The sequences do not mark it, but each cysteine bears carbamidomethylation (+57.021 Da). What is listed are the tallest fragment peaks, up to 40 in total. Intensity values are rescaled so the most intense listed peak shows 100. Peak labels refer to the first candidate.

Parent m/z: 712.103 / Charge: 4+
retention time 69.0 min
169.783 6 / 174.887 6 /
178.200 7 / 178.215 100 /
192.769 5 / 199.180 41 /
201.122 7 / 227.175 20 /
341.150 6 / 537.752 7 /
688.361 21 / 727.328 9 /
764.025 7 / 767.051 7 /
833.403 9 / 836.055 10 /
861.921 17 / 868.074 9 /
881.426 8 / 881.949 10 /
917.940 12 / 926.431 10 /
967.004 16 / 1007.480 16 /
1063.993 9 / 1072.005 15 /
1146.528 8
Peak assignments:
727.328,y12++
833.403,y14++
861.921,y15++
1007.480,y17++
1072.005,y18++
764.025,y19+++
836.055,y21+++
227.175,b2
199.180,a2
Proposed sequence: LLLDTFEYQGLVK(+114.04)HTGGCHCGAVR (very likely, 90%)
Modifications: a diglycine remnant of ubiquitin on K13
Share of listed intensity explained: 36%
Backbone bonds with an ion: 8 of 23
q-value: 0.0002
Organism: Homo sapiens
Order not shown by the fragments: D4-T5, Y8-Q9, L11-V12, K13-R24

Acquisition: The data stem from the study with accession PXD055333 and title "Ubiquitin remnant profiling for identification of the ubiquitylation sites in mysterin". Origin (species): Homo sapiens. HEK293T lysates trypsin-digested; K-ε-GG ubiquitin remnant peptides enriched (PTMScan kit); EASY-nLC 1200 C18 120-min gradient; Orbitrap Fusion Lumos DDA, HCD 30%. Conditions of this sample: strain: HEK293T; material: cells; genotype: mysterin ATPase mutant (K2426A/K2775A) overexpression; extract: K-ε-GG ubiquitin remnant peptide enrichment. Proteolysis was carried out with trypsin. Spectra from Orbitrap Fusion Lumos, fragmentation method HCD.